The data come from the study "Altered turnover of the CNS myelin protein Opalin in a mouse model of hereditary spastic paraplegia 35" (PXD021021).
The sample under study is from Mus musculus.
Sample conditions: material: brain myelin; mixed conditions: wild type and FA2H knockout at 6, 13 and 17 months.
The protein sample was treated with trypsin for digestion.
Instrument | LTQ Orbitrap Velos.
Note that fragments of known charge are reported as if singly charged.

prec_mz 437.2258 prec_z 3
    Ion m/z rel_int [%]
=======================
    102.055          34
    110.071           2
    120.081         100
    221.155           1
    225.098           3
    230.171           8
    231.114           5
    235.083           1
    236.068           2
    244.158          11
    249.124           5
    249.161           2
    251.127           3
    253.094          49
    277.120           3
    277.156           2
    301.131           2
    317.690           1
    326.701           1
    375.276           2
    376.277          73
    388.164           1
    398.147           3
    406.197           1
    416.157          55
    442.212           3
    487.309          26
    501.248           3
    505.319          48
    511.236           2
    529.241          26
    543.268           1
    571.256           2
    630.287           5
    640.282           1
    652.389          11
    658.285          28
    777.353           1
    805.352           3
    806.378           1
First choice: DHYLEFEK[TMT6plex], 0.99
Mods: a TMT 6/10/11-plex tag on K8
Molecular formula: C58[13C]4H89N12[15N]O18
Calculated monoisotopic mass: 1308.6553 Da
Backbone bonds with an ion: 6 of 7
Protein match: PH and SEC7 domain-containing protein 3 (Psd3, Q2PFD7)
Position in protein: 960-967
Observed mass: 1308.656 Da
Fragment annotation: 376.28 is y1; 505.32 is y2; 652.39 is y3; 326.70 is y3 2+; 253.09 is b2; 416.16 is b3; 529.24 is b4; 658.29 is b5; 805.35 is b6; 487.31 is y2-H2O; 244.16 is y2-H2O 2+; 317.69 is y3-H2O 2+; 235.08 is b2-H2O; 398.15 is b3-H2O; 511.24 is b4-H2O; 225.10 is a2; 388.16 is a3; 501.25 is a4; 630.29 is a5; 777.35 is a6; 249.12 is internal EF-CO; 249.16 is internal YL-CO; 277.12 is internal EF; 277.16 is internal YL; 301.13 is internal HY; 406.20 is internal YLE; 102.06 is immonium E; 110.07 is immonium H; 120.08 is immonium F; 230.17 is intact tag